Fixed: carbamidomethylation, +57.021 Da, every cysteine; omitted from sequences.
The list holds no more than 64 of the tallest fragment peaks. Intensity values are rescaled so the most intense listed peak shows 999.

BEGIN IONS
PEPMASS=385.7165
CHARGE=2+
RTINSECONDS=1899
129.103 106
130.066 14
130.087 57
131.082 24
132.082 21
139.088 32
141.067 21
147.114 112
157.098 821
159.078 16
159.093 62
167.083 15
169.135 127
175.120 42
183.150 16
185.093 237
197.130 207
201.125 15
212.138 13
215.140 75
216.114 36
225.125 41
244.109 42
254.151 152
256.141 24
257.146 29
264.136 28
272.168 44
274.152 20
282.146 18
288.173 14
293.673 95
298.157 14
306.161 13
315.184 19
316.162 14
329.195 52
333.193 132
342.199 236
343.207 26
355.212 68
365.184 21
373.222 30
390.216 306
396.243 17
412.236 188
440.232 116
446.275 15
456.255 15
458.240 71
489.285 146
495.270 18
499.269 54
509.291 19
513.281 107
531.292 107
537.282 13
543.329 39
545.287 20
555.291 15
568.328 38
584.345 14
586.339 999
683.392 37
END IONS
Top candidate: SPPVGWK [firm]
Modifications: none
Elemental formula: C37H55N9O9
Theoretical neutral mass: 769.4123 Da
Bonds covered: 6 of 6
Identified fragments:
129.10	y1-H2O
130.09	y1-NH3
147.11	y1
157.10	a2
159.09	W immonium
167.08	b2-H2O
169.14	internal-PV-CO
185.09	b2
197.13	internal-PV
216.11	internal-GW-CO
244.11	internal-GW
254.15	a3
264.14	b3-H2O
282.15	b3
293.67	y5^2
315.18	y2-H2O
333.19	y2
342.20	y6^2
390.22	y3
440.23	internal-PVGW
489.29	y4
537.28	internal-PPVGW
586.34	y5
683.39	y6

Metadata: The sample analysed here came from Homo sapiens. Acquired with HCD fragmentation.